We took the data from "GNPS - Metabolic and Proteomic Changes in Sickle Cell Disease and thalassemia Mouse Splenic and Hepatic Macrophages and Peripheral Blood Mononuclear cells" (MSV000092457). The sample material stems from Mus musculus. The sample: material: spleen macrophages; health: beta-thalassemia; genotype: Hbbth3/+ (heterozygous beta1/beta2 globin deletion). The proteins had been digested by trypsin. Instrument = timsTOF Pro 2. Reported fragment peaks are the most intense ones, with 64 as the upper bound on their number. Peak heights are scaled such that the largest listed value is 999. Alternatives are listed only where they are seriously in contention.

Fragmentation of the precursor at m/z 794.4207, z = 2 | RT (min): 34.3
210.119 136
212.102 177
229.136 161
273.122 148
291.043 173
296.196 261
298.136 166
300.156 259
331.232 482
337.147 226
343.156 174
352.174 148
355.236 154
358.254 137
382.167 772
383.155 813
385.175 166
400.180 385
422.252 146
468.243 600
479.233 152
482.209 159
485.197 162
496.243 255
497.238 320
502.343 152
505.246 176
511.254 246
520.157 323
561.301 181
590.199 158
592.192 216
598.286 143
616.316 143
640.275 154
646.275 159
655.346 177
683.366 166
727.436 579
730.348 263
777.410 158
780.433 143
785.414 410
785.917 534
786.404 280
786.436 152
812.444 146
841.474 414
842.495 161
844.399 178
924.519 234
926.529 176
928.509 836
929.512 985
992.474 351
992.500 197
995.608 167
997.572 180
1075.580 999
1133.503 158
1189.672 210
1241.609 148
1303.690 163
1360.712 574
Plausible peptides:
  QVGDIFSNPEAVLAK (99%)
Modified residues: none
Chemical formula: C71H114N18O23
Calculated mass: 1586.8304 Da
Precursor mass error: -2.3 ppm
Cleavages seen: 8 of 14
Taxon: Mus musculus
Precursor neutral mass: 1586.827 Da
Stretches of unproven order: Q1-V2, P9-V12, L13-K15
Peak assignments: 1075.580: y10 | 929.512: y9 M+1 | 928.509: y9 | 383.155: b4-NH3 | 382.167: b4-H2O | 727.436: y7 | 1360.712: y13 | 785.917: precursor-NH3++ | 331.232: y3 | 841.474: y8 | 785.414: precursor-H2O++ | 400.180: b4 | 730.348: b7-NH3 | 300.156: internal EAV | 496.243: b5-NH3 | 212.102: internal NP | 1303.690: y12 | 355.236: internal AVLA